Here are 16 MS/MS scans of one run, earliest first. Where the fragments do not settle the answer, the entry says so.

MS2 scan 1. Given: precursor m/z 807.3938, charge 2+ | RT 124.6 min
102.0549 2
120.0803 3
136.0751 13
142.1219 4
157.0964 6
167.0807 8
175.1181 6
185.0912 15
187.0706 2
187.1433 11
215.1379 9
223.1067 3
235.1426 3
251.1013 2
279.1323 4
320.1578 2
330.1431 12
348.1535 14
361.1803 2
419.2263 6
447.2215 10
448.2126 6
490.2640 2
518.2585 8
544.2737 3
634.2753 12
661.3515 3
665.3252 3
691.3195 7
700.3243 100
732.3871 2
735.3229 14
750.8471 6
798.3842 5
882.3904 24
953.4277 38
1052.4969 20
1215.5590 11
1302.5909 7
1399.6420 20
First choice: ITPSYVAFTGESGER (confident, 99%)
Annotation: 102.0549 imm(E), 120.0803 imm(F), 136.0751 imm(Y), 157.0964 int(PS-CO), 167.0807 int(PS-H2O), 175.1181 y1, 185.0912 int(PS), 187.0706 int(GE), 187.1433 a2, 215.1379 b2, 223.1067 int(SY-CO), 251.1013 int(SY), 320.1578 int(AFT), 330.1431 int(PSY-H2O), 348.1535 int(PSY), 361.1803 y3, 419.2263 int(VAFT), 447.2215 int(PSYV), 448.2126 y4, 518.2585 int(PSYVA), 544.2737 b5-H2O, 634.2753 y6, 661.3515 b6, 665.3252 int(PSYVAF), 691.3195 y13-H2O++, 700.3243 y13++, 732.3871 b7, 735.3229 y7, 750.8471 y14++, 798.3842 precursor-H2O++, 882.3904 y8, 953.4277 y9, 1052.4969 y10, 1215.5590 y11, 1302.5909 y12, 1399.6420 y13

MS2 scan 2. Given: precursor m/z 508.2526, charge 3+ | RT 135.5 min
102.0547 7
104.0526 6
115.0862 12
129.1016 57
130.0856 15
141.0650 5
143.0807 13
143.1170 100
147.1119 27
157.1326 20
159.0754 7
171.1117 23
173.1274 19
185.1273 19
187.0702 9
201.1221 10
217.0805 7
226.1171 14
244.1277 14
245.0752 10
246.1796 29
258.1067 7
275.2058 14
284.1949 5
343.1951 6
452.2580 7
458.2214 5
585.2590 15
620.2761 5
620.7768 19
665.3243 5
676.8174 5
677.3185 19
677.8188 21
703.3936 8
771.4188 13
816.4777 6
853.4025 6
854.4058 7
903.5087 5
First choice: GILAADESTGSMDKK (probable, 90%)
Annotation: 102.0547 imm(E), 104.0526 imm(M), 129.1016 y1-H2O, 130.0856 y1-NH3, 143.1170 a2, 147.1119 y1, 171.1117 b2, 258.1067 int(AAD), 275.2058 y2, 284.1949 b3, 620.2761 y12++, 665.3243 y6, 676.8174 y13++, 853.4025 y8
Probably mixed in: LSIDKVDVK, charge 2, m/z 508.80; its peaks: 201.1221 b2, 246.1796 y2, 703.3936 y6, 771.4188 b7, 816.4777 y7, 903.5087 y8

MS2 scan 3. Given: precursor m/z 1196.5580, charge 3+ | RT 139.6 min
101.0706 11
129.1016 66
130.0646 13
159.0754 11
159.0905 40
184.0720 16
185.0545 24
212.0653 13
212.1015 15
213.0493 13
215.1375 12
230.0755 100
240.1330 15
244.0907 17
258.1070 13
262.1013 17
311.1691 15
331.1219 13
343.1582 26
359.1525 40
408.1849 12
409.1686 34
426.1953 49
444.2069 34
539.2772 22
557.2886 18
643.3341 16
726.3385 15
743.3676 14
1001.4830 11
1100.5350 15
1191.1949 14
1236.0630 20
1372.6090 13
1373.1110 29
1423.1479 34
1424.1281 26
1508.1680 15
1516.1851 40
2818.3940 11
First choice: DNLTLWTSDAGVDDQEGNEQTVVVKEEQKPNE (probable, 90%)
Annotation: 101.0706 imm(Q), 159.0905 imm(W), 212.0653 b2-H2O, 212.1015 int(PN), 213.0493 b2-NH3, 215.1375 int(LT), 230.0755 b2, 244.0907 y2-H2O, 258.1070 int(QE), 262.1013 y2, 331.1219 int(SDAG), 343.1582 b3, 359.1525 y3, 426.1953 b4-H2O, 444.2069 b4, 539.2772 b5-H2O, 557.2886 b5, 726.3385 b6-NH3, 743.3676 b6, 1001.4830 y8, 1100.5350 y9, 1236.0630 y22++, 1372.6090 y25++, 1373.1110 y25++ M+1, 1423.1479 y26++, 1516.1851 y27++

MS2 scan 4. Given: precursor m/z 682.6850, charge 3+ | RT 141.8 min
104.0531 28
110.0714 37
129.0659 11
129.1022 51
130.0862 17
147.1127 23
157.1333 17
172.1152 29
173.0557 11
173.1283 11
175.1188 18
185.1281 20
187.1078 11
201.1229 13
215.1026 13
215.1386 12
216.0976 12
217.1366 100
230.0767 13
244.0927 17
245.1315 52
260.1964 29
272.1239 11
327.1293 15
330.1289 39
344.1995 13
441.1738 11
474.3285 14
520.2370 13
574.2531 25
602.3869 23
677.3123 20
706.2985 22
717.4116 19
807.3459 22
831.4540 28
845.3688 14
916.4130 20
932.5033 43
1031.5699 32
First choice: MLVDDVGDAVVTNDGATILK (confident, 99%)
Annotation: 104.0531 imm(M), 129.0659 int(GA), 129.1022 y1-H2O, 130.0862 y1-NH3, 147.1127 y1, 173.0557 int(GD), 173.1283 int(VT-CO), 187.1078 int(VD-CO), 201.1229 int(VT), 215.1026 int(VD), 215.1386 int(TI), 216.0976 int(TN), 217.1366 a2, 230.0767 int(ND), 244.0927 int(GDA), 245.1315 b2, 260.1964 y2, 272.1239 int(DVG), 330.1289 int(VDD), 344.1995 b3, 474.3285 y4, 574.2531 b5, 602.3869 y6, 717.4116 y7, 831.4540 y8, 845.3688 b8, 916.4130 b9, 932.5033 y9, 1031.5699 y10

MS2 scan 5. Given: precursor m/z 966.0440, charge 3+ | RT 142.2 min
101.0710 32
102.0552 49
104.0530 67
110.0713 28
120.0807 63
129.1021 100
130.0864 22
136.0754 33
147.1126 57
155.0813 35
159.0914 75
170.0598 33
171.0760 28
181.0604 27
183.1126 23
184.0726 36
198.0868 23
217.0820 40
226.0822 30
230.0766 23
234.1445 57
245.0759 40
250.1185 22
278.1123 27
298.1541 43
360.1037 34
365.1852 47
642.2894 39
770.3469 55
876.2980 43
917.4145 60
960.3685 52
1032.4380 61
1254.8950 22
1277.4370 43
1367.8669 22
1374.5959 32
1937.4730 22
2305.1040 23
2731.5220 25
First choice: WKDEDEDEDDMNGGDLDFQNYMSK (probable, 90%)
Annotation: 101.0710 imm(Q), 102.0552 imm(E), 104.0530 imm(M), 120.0807 imm(F), 129.1021 y1-H2O, 130.0864 y1-NH3, 136.0754 imm(Y), 147.1126 y1, 159.0914 imm(W), 217.0820 int(DE-CO), 230.0766 int(GGD), 234.1445 y2, 245.0759 int(DE), 250.1185 int(NY-CO), 278.1123 int(NY), 298.1541 b2-NH3, 360.1037 int(DED), 365.1852 y3, 642.2894 y5, 770.3469 y6, 876.2980 b15++, 917.4145 y7, 960.3685 precursor-NH3+++, 1032.4380 y8, 1277.4370 b10, 1374.5959 y12

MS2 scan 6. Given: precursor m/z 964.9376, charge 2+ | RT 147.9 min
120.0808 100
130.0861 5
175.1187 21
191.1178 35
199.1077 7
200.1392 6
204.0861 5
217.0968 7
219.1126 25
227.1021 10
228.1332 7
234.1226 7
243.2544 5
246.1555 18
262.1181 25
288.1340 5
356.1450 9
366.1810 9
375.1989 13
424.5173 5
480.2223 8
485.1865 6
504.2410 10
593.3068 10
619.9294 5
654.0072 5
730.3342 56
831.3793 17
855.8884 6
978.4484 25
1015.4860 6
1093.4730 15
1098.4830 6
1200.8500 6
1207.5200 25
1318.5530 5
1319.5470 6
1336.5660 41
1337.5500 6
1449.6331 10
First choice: AFFNIENDFTPEEEAR (confident, 99%)
Annotation: 120.0808 imm(F), 175.1187 y1, 191.1178 a2, 199.1077 int(TP), 200.1392 int(NI-CO), 219.1126 b2, 227.1021 int(PE), 228.1332 int(NI), 234.1226 int(FN-CO), 246.1555 y2, 262.1181 int(FN), 356.1450 int(PEE), 366.1810 b3, 375.1989 y3, 480.2223 b4, 485.1865 int(PEEE), 504.2410 y4, 593.3068 b5, 730.3342 y6, 831.3793 y7, 855.8884 y14++, 978.4484 y8, 1093.4730 y9, 1098.4830 b9, 1207.5200 y10, 1318.5530 y11-H2O, 1319.5470 y11-NH3, 1336.5660 y11, 1449.6331 y12

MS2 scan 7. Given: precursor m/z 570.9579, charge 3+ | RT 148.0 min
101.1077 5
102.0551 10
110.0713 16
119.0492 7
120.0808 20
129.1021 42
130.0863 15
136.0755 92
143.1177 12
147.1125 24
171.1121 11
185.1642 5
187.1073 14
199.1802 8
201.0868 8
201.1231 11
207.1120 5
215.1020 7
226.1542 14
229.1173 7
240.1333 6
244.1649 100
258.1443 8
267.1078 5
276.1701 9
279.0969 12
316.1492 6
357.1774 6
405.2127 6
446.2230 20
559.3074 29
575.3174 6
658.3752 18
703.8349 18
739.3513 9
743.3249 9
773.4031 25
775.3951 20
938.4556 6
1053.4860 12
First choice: FKEVAEAYDVLSDPK (confident, 99%)
Annotation: 101.1077 imm(K), 102.0551 imm(E), 120.0808 imm(F), 129.1021 y1-H2O, 130.0863 y1-NH3, 136.0755 imm(Y), 143.1177 int(VA-CO), 147.1125 y1, 171.1121 int(VA), 201.0868 int(AE), 201.1231 int(LS), 215.1020 y4-NH3++, 226.1542 y2-H2O, 229.1173 int(EV), 240.1333 int(KE-H2O), 244.1649 y2, 258.1443 int(KE), 276.1701 b2, 279.0969 int(YD), 316.1492 int(LSD), 405.2127 b3, 446.2230 y4, 559.3074 y5, 575.3174 b5, 658.3752 y6, 773.4031 y7, 775.3951 b7, 938.4556 b8, 1053.4860 b9

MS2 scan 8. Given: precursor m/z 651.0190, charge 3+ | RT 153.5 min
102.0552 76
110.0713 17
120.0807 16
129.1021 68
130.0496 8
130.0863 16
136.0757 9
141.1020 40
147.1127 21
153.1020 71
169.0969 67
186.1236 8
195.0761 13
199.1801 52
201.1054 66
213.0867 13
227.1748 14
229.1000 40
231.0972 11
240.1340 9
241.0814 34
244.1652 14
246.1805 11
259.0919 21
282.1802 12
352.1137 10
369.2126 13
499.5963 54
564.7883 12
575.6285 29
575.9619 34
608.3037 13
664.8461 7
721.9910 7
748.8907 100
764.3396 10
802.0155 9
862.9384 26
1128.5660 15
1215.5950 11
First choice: LIPMPALSPTM[Oxidation]EHGTIVK (probable, 90%)
Annotation: 102.0552 imm(E), 110.0713 imm(H), 129.1021 y1-H2O, 130.0863 y1-NH3, 147.1127 y1, 199.1801 a2, 227.1748 b2, 246.1805 y2, 282.1802 int(PAL), 369.2126 int(PALS), 564.7883 y10++, 575.6285 y16+++, 575.9619 y16+++ M+1, 608.3037 y11++, 664.8461 y12++, 748.8907 y14++, 862.9384 y16++, 1128.5660 y10, 1215.5950 y11

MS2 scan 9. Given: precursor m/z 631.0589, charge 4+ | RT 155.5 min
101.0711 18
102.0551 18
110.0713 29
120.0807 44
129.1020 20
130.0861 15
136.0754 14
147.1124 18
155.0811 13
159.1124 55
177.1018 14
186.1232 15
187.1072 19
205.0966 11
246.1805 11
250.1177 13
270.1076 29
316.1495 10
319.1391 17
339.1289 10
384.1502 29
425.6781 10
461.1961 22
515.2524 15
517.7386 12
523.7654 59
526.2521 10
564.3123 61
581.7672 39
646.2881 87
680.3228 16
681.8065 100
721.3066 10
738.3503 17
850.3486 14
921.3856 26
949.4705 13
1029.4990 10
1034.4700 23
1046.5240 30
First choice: SVEMHHEALQEALPGDNVGFNVK (confident, 99%)
Annotation: 101.0711 imm(Q), 102.0551 imm(E), 110.0713 imm(H), 120.0807 imm(F), 129.1020 y1-H2O, 130.0861 y1-NH3, 147.1124 y1, 155.0811 int(PG), 159.1124 a2, 177.1018 int(GF-CO), 187.1072 b2, 205.0966 int(GF), 246.1805 y2, 270.1076 int(PGD), 316.1495 b3, 319.1391 int(GFN), 384.1502 int(PGDN), 425.6781 b7++, 461.1961 b8++, 515.2524 y10-NH3++, 517.7386 b9++, 523.7654 y10++, 564.3123 y5, 581.7672 b10++, 646.2881 b11++, 681.8065 b12++, 721.3066 b6, 738.3503 b13++, 850.3486 b7, 921.3856 b8, 949.4705 y9, 1029.4990 y10-NH3, 1034.4700 b9, 1046.5240 y10

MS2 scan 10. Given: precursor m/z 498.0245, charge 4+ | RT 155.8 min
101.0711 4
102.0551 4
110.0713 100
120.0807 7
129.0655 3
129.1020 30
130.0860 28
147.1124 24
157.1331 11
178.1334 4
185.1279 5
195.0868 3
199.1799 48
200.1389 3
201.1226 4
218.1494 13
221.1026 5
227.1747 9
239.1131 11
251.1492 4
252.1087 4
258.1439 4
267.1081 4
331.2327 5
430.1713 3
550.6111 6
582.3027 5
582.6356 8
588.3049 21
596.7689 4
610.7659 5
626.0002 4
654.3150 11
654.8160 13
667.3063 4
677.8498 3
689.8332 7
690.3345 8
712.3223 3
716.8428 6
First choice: LILGTHTSDEQNHLVIAK (probable, 90%)
Annotation: 101.0711 imm(Q), 102.0551 imm(E), 110.0713 imm(H), 129.1020 y1-H2O, 130.0860 y1-NH3, 147.1124 y1, 157.1331 int(IA-CO), 185.1279 int(IA), 199.1799 a2, 200.1389 y2-H2O, 201.1226 y2-NH3, 218.1494 y2, 221.1026 int(TH-H2O), 227.1747 b2, 239.1131 int(TH), 251.1492 int(HL), 252.1087 int(NH), 331.2327 y3, 550.6111 y15+++, 588.3049 y16+++, 626.0002 y17+++, 677.8498 y12++

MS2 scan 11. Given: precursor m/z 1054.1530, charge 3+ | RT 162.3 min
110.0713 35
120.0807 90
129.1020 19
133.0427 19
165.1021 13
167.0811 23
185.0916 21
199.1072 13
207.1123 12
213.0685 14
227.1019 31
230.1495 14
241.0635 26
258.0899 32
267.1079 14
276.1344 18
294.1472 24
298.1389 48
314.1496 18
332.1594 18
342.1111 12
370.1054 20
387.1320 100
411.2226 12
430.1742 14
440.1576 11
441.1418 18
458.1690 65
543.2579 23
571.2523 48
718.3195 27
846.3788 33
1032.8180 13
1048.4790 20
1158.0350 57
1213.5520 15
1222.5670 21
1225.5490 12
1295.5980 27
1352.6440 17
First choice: C[Carbamidomethyl]PEALFQPSFLGMESAGIHESTYNSIM[Oxidation]K (probable, 90%)
Annotation: 110.0713 imm(H), 120.0807 imm(F), 129.1020 y1-H2O, 133.0427 a1, 167.0811 int(PS-H2O), 185.0916 int(PS), 199.1072 int(PE-CO), 227.1019 int(PE), 230.1495 y2-CH4SO, 258.0899 b2, 267.1079 int(HE), 276.1344 y2-H2O, 294.1472 y2, 298.1389 int(PEA), 314.1496 int(PSF-H2O), 332.1594 int(PSF), 387.1320 b3, 411.2226 int(PEAL), 430.1742 a4, 440.1576 b4-H2O, 458.1690 b4, 543.2579 a5, 571.2523 b5, 718.3195 b6, 846.3788 b7, 1032.8180 precursor-CH4SO+++, 1048.4790 precursor-NH3+++, 1158.0350 y21++, 1213.5520 y22-NH3++, 1225.5490 y10, 1295.5980 y23++

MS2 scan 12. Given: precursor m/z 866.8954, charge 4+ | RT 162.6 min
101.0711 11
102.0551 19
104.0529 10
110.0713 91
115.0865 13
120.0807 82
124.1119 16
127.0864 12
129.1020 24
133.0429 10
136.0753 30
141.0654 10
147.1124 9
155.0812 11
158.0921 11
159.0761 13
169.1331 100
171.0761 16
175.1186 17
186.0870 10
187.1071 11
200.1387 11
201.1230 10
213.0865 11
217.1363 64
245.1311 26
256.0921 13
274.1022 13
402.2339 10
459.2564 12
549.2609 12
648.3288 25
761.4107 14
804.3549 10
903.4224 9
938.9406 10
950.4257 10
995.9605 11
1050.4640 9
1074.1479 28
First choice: LMASDVNLEDFHGETPYHIM[Oxidation]FGPDIC[Carbamidomethyl]GPGTK (possible, 60%)
Annotation: 102.0551 imm(E), 104.0529 imm(M), 110.0713 imm(H), 120.0807 imm(F), 127.0864 int(GP-CO), 129.1020 y1-H2O, 133.0429 imm(C(cam)), 136.0753 imm(Y), 141.0654 int(AS-H2O), 147.1124 y1, 155.0812 int(GP), 159.0761 int(AS), 213.0865 int(PD), 217.1363 a2, 245.1311 b2, 256.0921 int(ASD-H2O), 274.1022 int(ASD), 402.2339 y4, 459.2564 y5, 903.4224 y16++, 1050.4640 y28+++, 1074.1479 y29+++

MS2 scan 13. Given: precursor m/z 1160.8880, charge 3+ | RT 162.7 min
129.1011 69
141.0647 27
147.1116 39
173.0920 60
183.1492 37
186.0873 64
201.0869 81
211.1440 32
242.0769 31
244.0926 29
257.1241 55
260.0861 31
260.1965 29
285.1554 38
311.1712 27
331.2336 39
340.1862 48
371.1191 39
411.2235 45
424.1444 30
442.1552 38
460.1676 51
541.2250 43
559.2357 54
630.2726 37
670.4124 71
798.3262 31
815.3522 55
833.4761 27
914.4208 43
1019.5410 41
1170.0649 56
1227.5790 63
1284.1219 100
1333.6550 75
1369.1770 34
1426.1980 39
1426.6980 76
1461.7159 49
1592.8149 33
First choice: AEGSDVANAVLDGADC[Carbamidomethyl]VMLSGETAKGEYPLEALK (probable, 90%)
Annotation: 129.1011 y1-H2O, 147.1116 y1, 173.0920 a2, 183.1492 int(PL-CO), 186.0873 int(AN), 201.0869 b2, 211.1440 int(PL), 242.0769 int(GSD-H2O), 244.0926 int(DGA), 257.1241 int(ANA), 260.0861 int(GSD), 260.1965 y2, 285.1554 int(VAN), 331.2336 y3, 340.1862 int(PLE), 411.2235 int(PLEA), 442.1552 b5-H2O, 460.1676 b5, 541.2250 b6-H2O, 559.2357 b6, 630.2726 b7, 670.4124 y6, 798.3262 b9-NH3, 815.3522 b9, 833.4761 y7, 914.4208 b10, 1019.5410 y9, 1170.0649 y22++, 1227.5790 y23++, 1284.1219 y24++, 1333.6550 y25++, 1369.1770 y26++, 1426.1980 y27++, 1426.6980 y27++ M+1, 1461.7159 y28++, 1592.8149 y15

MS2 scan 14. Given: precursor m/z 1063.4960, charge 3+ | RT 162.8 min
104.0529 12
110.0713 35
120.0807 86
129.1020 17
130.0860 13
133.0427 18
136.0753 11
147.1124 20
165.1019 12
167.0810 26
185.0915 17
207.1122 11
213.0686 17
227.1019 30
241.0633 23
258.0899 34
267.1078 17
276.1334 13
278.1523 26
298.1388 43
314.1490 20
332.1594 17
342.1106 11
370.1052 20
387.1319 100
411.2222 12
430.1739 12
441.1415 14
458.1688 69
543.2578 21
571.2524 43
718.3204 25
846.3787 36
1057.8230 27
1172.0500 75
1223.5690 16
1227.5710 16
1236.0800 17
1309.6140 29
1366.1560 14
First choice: C[Carbamidomethyl]PEALFQPSFLGMESTGIHETTYNSIMK (probable, 90%)
Annotation: 104.0529 imm(M), 110.0713 imm(H), 120.0807 imm(F), 129.1020 y1-H2O, 130.0860 y1-NH3, 133.0427 a1, 136.0753 imm(Y), 147.1124 y1, 167.0810 int(PS-H2O), 185.0915 int(PS), 227.1019 int(PE), 258.0899 b2, 267.1078 int(HE), 276.1334 int(FQ), 278.1523 y2, 298.1388 int(PEA), 314.1490 int(PSF-H2O), 332.1594 int(PSF), 387.1319 b3, 411.2222 int(PEAL), 430.1739 a4, 458.1688 b4, 543.2578 a5, 571.2524 b5, 718.3204 b6, 846.3787 b7, 1057.8230 precursor-NH3+++, 1172.0500 y21++, 1223.5690 y10, 1227.5710 y22-NH3++, 1236.0800 y22++, 1309.6140 y23++, 1366.1560 y24++

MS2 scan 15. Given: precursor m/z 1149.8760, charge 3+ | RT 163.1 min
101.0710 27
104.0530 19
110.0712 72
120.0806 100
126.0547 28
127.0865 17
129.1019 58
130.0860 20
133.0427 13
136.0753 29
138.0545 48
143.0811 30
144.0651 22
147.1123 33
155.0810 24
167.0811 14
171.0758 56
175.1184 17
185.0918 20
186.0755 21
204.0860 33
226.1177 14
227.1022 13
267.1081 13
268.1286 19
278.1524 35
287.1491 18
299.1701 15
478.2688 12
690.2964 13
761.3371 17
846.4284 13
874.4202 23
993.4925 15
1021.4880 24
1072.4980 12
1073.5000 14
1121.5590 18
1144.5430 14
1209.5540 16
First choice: FRC[Carbamidomethyl]PEALFQPSFLGMESAGIHESTYNSIMK (probable, 90%)
Annotation: 101.0710 imm(Q), 104.0530 imm(M), 110.0712 imm(H), 120.0806 imm(F), 129.1019 y1-H2O, 130.0860 y1-NH3, 133.0427 imm(C(cam)), 136.0753 imm(Y), 147.1123 y1, 167.0811 int(PS-H2O), 185.0918 int(PS), 226.1177 int(QP), 227.1022 int(PE), 267.1081 int(HE), 278.1524 y2, 287.1491 b2-NH3, 478.2688 y4, 690.2964 b5, 761.3371 b6, 846.4284 a7, 874.4202 b7, 993.4925 a8, 1021.4880 b8, 1072.4980 y9, 1073.5000 y9 M+1, 1209.5540 y10

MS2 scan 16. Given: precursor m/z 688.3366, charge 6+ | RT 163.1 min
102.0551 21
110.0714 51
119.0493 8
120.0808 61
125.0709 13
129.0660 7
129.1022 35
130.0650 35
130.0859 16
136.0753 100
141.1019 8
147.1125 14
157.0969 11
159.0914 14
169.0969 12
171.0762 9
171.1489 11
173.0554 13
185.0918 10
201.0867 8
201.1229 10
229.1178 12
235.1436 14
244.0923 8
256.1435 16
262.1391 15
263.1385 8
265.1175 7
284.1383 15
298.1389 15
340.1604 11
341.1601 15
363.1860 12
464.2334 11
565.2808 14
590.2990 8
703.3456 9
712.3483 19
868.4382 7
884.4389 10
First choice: TTHHISVHNSKDPAEIPWGVDGAEYVVESTGVFTTTDK (probable, 90%)
Annotation: 102.0551 imm(E), 110.0714 imm(H), 120.0808 imm(F), 129.0660 int(GA), 129.1022 y1-H2O, 130.0859 y1-NH3, 136.0753 imm(Y), 141.1019 int(PA-CO), 147.1125 y1, 157.0969 int(GV), 159.0914 imm(W), 169.0969 int(PA), 173.0554 int(DG), 185.0918 b2-H2O, 201.0867 int(AE), 201.1229 int(IS), 229.1178 int(VE), 235.1436 int(YV-CO), 244.0923 int(DGA), 256.1435 int(PW-CO), 262.1391 y2, 263.1385 int(YV), 284.1383 int(PW), 298.1389 int(PAE), 340.1604 b3, 341.1601 int(PWG), 363.1860 y3, 464.2334 y4, 565.2808 y5, 590.2990 b5, 703.3456 b19+++, 712.3483 y6, 868.4382 y8, 884.4389 b16++

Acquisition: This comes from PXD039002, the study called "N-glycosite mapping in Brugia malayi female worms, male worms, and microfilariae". Source species: Brugia malayi. The proteins underwent trypsin digestion. MS instrument: Q Exactive.